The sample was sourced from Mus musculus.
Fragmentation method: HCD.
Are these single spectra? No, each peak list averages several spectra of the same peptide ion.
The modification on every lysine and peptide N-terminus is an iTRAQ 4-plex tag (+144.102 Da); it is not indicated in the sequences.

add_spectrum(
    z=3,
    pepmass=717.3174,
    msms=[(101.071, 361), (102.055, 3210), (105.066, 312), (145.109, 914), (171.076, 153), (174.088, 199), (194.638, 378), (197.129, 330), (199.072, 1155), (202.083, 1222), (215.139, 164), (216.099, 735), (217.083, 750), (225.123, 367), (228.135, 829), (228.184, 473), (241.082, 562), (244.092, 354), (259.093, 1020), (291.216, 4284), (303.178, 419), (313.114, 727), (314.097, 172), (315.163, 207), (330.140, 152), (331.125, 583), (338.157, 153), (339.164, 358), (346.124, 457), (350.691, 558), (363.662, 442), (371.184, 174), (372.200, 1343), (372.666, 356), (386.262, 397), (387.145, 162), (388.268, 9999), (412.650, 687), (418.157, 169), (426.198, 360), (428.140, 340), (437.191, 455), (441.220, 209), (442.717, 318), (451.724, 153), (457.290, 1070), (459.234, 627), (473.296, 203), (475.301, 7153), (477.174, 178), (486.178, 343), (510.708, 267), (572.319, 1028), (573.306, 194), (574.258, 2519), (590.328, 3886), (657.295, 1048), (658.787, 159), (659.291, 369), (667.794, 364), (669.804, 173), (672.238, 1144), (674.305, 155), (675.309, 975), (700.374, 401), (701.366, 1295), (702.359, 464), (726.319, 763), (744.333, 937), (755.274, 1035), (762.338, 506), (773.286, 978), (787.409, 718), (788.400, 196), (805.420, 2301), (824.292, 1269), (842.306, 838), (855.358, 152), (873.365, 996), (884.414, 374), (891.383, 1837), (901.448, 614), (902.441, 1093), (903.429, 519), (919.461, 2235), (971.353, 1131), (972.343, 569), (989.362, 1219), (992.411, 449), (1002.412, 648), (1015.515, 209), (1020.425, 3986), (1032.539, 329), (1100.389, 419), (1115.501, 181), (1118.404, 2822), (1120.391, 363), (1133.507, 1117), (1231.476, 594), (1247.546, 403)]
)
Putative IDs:
* SAS(ph)SDTSEELNSQDSPK (prob. 0.75)
* SASS(ph)DTSEELNSQDSPK (prob. 0.15)
* S(ph)ASSDTSEELNSQDSPK (prob. 0.05)
These differ only in where the modification sits.
Protein: Na(+)/H(+) exchange regulatory cofactor NHE-RF1 (Nherf1, P70441)
Position in protein: 283-299
Annotated peaks under the best match: y1 291.216; y2 388.268; y2^2 194.638; y3 475.301; y4 590.328; y6 805.420; y7 919.461; y8 1032.539; b2 303.178; b5 672.238; b6 773.286; b8 989.362; b9 1118.404; b10 1231.476; y3-H2O 457.290; y4-H2O 572.319; y4-NH3 573.306; y5-H2O 700.374; y5-NH3 701.366; y5-H2O^2 350.691; y6-H2O 787.409; y6-NH3 788.400; y7-H2O 901.448; y7-NH3 902.441; y7-NH3^2 451.724; y8-NH3 1015.515; b3-H3PO4 372.200; b4-H3PO4 459.234; b5-H3PO4 574.258; b6-H3PO4 675.309; b6-H2O 755.274; b7-H3PO4 762.338; b7-H2O 842.306; b8-H3PO4 891.383; b8-H2O 971.353; b9-H3PO4 1020.425; b9-H2O 1100.389; b10-H3PO4 1133.507; b11-H3PO4 1247.546; int(NS-CO) 174.088; int(DT-H2O) 199.072; int(NS) 202.083; int(SQ) 216.099; int(DT) 217.083; int(LN) 228.135; int(EE-H2O) 241.082; int(QD) 244.092; int(EE) 259.093; int(SQD-H2O) 313.114; int(LNS) 315.163; int(NSQ) 330.140; int(SQD) 331.125; int(SEE) 346.124; int(SQDS) 418.157; Imm-Q 101.071; Imm-E 102.055; tag ion 145.109; y5-NH3 13C 702.359; b8-H2O 13C 972.343